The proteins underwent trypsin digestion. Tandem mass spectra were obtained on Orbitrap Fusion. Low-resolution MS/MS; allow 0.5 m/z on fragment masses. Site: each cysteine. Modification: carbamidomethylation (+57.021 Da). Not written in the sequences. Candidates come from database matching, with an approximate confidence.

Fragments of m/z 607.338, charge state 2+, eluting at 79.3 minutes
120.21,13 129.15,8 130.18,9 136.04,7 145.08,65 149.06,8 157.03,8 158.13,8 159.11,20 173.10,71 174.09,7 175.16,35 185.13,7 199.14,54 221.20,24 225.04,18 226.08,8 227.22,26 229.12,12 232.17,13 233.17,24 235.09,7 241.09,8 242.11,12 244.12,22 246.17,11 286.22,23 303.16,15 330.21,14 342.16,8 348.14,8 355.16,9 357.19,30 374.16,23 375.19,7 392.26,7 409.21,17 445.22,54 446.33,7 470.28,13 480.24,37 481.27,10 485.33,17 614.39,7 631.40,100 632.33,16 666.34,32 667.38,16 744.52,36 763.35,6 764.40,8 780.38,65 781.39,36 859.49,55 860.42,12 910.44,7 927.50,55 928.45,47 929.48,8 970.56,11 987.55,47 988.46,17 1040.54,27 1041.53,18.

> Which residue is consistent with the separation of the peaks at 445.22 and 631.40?
The distance between the peaks is 186.18, which fits the residue mass of tryptophan (W), 186.08.

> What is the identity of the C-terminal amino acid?
Arginine, symbol R.

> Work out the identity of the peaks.
175.16 y1 +R, 232.17 y2 +G, 303.16 y3 +A, 374.16 y4 +A, 445.22 y5 +A, 631.40 y6 +W, 744.52 y7 +I, 859.49 y8 +D, 987.55 y9 +Q, 227.22 b2 +LL, 355.16 b3 +Q, 470.28 b4 +D, 158.13 y1-17, 286.22 y3-17, 357.19 y4-17, 614.39 y6-17, 970.56 y9-17, 485.33 y9-18^2, 199.14 a2, 159.11 imm. W, 375.19 y4 13C, 446.33 y5 13C, 632.33 y6 13C, 860.42 y8 13C, 988.46 y9 13C

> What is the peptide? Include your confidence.
LLQDIWAAAGR
Assignment confidence: 0.99
Lower-ranked matches: none in contention